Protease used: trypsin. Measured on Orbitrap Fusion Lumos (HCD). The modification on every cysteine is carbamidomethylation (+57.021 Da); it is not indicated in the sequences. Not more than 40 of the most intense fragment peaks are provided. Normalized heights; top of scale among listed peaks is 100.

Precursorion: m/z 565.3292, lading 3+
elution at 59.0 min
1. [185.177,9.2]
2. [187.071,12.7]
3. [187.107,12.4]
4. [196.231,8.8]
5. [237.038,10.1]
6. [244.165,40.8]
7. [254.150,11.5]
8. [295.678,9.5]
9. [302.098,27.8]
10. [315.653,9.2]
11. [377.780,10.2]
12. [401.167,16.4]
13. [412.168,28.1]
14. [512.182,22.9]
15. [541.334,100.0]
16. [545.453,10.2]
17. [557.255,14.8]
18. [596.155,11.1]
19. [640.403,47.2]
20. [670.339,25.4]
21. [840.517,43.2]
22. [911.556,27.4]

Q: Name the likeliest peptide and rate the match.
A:
- ADDVVGILASIVPSLPK	99%

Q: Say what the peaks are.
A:
244.165,y2
541.334,y5
640.403,y6
840.517,y8
911.556,y9
187.071,b2
302.098,b3
401.167,b4
557.255,b6
670.339,b7

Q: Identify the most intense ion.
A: The peak at m/z 541.334 is the ion y5, which here means the last 5 residues (PSLPK), charge 1+.